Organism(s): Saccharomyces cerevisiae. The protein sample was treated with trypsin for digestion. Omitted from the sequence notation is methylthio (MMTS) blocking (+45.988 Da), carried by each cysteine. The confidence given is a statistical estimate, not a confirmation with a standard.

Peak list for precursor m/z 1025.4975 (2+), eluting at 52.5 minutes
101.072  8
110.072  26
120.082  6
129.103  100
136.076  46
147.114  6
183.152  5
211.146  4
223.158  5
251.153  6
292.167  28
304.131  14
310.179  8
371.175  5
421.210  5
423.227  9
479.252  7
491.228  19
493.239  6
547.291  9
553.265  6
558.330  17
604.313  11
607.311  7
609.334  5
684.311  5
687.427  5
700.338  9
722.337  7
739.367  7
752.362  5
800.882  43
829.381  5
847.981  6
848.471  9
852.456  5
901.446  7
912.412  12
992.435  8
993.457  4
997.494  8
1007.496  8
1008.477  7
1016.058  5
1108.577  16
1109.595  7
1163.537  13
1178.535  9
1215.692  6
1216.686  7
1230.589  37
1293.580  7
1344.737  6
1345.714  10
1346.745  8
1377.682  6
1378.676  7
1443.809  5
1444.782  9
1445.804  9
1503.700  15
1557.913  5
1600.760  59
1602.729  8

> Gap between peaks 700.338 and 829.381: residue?
Gap: 129.043 | Match: glutamate (E) | Residue mass: 129.043

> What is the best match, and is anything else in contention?
GTYKPPIDSVYEFDQYK
Certainty: near certain

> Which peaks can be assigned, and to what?
101.072 (Imm-Q); 120.082 (Imm-F); 129.103 (y1-H2O); 136.076 (Imm-Y); 147.114 (y1); 292.167 (y2-H2O); 304.131 (b3-H2O); 310.179 (y2); 421.210 (y3-NH3); 423.227 (internal PPID); 547.291 (b5); 553.265 (y4); 700.338 (y5); 752.362 (y12^2); 800.882 (y13^2); 829.381 (y6); 992.435 (y7); 1178.535 (y9); 1293.580 (y10); 1503.700 (y12); 1600.760 (y13)

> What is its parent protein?
Protein YIM1 (YIM1, P28625), residues 329 to 345.

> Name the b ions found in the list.
b5.

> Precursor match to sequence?
The calculated m/z equals 1025.4938; accordingly, the error equals +3.6 ppm.

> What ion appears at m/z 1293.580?
m/z 1293.580 is assigned as y10, that is, the last 10 residues (DSVYEFDQYK), charge 1+.